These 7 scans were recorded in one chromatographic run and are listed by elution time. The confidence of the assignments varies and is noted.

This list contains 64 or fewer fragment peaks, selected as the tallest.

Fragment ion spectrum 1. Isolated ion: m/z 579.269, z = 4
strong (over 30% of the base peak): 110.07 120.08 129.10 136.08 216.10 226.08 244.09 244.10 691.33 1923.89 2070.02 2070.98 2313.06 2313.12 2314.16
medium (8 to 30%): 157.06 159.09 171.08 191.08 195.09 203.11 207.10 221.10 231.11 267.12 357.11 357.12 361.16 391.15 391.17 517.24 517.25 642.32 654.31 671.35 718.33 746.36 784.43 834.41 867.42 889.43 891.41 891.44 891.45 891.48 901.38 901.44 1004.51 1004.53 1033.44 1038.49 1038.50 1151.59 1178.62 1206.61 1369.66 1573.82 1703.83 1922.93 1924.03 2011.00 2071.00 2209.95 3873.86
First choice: NEFGYSNRVVDLMAHM(ox)ASKE [favoured]; alternatively NEFGYSNRVVDLM(ox)AHMASKE [outside chance]
Precursor neutral mass: 2313.047 Da
Marked peaks, assuming the first: y6 718.33, y9^2 517.25, y15 1703.83, y17 1923.89, y18 2070.98, b2 244.09, b2-H2O 226.08, a2 216.10, F immonium 120.08, Y immonium 136.08

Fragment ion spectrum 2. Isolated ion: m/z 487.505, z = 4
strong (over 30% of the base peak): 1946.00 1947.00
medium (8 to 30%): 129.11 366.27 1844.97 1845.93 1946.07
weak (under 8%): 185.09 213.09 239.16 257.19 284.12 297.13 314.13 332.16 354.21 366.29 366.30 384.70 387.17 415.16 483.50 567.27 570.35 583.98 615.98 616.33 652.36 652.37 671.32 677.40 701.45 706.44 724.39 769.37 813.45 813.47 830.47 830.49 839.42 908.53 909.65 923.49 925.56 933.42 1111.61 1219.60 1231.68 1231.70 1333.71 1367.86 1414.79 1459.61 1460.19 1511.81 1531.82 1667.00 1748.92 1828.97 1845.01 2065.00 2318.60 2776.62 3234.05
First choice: TPDAMKAAM(ox)ALEKKLNQA [probable]
Theoretical neutral mass: 1945.9965 Da | Bond coverage: 7 of 17 | Precursor neutral mass: 1945.991 Da | Order taken from the database: A4-K6, A7-M9, A10-L11, E12-L15, N16-A18
Marked peaks: y3 332.16, y7 830.47, y12^2 652.36, y16 1748.92, y17 1845.93, y17^2 923.49, y17^3 615.98, b3 314.13, b9 933.42, y7-NH3 813.45, y8-H2O 925.56, y13-NH3 1414.79, prec 1947.00

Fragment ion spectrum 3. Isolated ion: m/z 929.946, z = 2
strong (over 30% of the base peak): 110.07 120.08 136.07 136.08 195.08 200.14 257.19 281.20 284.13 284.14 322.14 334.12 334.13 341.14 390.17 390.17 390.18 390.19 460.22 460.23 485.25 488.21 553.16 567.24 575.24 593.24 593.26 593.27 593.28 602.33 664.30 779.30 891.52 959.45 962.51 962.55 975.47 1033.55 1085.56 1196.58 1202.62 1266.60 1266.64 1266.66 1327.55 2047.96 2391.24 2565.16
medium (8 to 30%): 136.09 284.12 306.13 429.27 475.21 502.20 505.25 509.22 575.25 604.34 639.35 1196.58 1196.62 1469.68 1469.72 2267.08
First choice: IEM(ox)WSYAAKVAPADGFS [probable]
Theoretical neutral mass: 1857.8607 Da | Bond coverage: 6 of 16 | Precursor neutral mass: 1857.877 Da | Order taken from the database: I1-M3, W4-S5, A8-V10, P12-S17
Marked peaks: y6 593.26, y7 664.30, y10 962.51, y11 1033.55, y12 1196.58, y14 1469.72, b3 390.17, b11 1266.60, y6-H2O 575.24, b11-CH4SO 1202.62, F immonium 120.08, Y immonium 136.08

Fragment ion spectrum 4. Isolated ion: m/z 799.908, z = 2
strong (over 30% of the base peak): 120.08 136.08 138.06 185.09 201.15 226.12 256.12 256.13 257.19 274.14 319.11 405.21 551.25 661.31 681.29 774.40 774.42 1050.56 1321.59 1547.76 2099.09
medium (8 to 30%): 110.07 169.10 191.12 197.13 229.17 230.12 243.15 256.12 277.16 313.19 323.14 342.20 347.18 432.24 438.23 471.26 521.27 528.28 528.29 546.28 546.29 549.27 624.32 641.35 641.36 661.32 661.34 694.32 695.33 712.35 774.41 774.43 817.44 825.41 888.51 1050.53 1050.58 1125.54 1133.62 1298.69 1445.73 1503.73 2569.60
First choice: TTAFQYIIDNKGID [probable]
Theoretical neutral mass: 1597.7988 Da | Bond coverage: 6 of 13 | Precursor neutral mass: 1597.801 Da | Order taken from the database: T1-A3, F4-Q5, Y6-I7, K11-D14
Marked peaks: y4 432.24, y5 546.29, y6 661.31, y7 774.40, y9 1050.56, b3 274.14, b5 549.27, b7 825.41, y5-H2O 528.28, b2-H2O 185.09, b3-H2O 256.13, b6-H2O 694.32, a5 521.27, int(QYI) 405.21, F immonium 120.08, Y immonium 136.08

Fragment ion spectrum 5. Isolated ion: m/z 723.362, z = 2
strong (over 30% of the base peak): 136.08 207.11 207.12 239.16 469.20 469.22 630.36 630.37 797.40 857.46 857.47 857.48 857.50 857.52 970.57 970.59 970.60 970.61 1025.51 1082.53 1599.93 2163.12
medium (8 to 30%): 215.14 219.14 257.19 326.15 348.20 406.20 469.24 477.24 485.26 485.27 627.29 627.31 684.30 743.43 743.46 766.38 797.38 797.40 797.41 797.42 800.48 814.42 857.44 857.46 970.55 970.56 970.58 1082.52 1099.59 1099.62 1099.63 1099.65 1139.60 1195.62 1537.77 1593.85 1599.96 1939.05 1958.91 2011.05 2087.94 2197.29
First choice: IHDNFGIVEGLMT [probable]
Theoretical neutral mass: 1444.7021 Da | Bond coverage: 5 of 12 | Precursor neutral mass: 1444.709 Da | Order taken from the database: I1-F5, G6-I7, V8-E9, M12-T13
Marked peaks: b5 627.29, b7 797.40, b9 1025.51, b10 1082.53, b11 1195.62
Likely interfering peptide: AYLELGGLGERVLG, 2+, precursor 723.90. Ions: b4 477.24, y6 630.36, y9 857.48, y10 970.57

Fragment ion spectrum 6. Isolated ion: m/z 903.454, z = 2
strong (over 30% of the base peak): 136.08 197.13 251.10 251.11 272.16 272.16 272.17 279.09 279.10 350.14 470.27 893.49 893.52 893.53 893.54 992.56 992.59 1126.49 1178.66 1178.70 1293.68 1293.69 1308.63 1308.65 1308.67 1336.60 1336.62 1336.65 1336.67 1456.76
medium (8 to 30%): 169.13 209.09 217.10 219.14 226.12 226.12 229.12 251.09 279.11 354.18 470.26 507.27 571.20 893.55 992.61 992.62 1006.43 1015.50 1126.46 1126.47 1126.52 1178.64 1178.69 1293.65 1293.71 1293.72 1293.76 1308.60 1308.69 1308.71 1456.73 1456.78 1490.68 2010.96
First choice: DYAYDWVGRPIPTPVG [secure]
Theoretical neutral mass: 1804.8784 Da | Bond coverage: 9 of 15 | Precursor neutral mass: 1804.893 Da | Order taken from the database: D1-Y2, G8-R9, P10-I11, P12-T13, P14-G16
Marked peaks: y3 272.16, y5 470.26, y9 893.52, y10 992.59, y11 1178.66, y12 1293.69, y13 1456.76, b2 279.10, b3 350.14, b9 1126.49, b11 1336.62, a2 251.10, Y immonium 136.08

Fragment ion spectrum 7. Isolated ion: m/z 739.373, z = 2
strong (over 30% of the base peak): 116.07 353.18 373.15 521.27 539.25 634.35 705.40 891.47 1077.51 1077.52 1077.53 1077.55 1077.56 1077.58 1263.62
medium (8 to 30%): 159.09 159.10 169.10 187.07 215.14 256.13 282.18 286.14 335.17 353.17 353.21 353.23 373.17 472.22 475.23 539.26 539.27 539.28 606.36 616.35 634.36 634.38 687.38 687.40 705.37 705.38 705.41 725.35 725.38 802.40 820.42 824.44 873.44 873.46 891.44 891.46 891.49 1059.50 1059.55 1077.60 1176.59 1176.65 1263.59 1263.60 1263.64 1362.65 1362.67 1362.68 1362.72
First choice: DAPPGTPAIAWGEVP [secure]
Theoretical neutral mass: 1476.7249 Da | Bond coverage: 8 of 14 | Precursor neutral mass: 1476.731 Da | Order taken from the database: P3-T6, P7-I9, G12-E13
Marked peaks: y2 215.14, y14 1362.72, b2 187.07, b6 539.25, b9 820.42, b10 891.46, b11 1077.53, b13 1263.60, b14 1362.67, y8-H2O 824.44, y12-H2O 1176.59, b9-H2O 802.40, b10-H2O 873.44, b11-H2O 1059.55, a3 256.13, int(PAI) 282.18, int(PPGT) 353.18, int(WGE) 373.15, int(WGEV) 472.22, int(PPGTPA) 521.27, W immonium 159.09

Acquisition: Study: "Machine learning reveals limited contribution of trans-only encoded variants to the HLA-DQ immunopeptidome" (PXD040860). The sample was taken from Homo sapiens. Recorded for this sample: run type: fraction series; strain: IHW09090; material: HLA-homozygous B lymphoblastoid cells; medium: RPMI with 15% fetal bovine serum and sodium pyruvate; extract: HLA-DQ-bound peptides (SPVL3 antibody affinity eluate); fraction: RP-HPLC fraction 24. The spectra come from peptides that were not subjected to protease digestion. The mass spectrometer was TripleTOF 5600.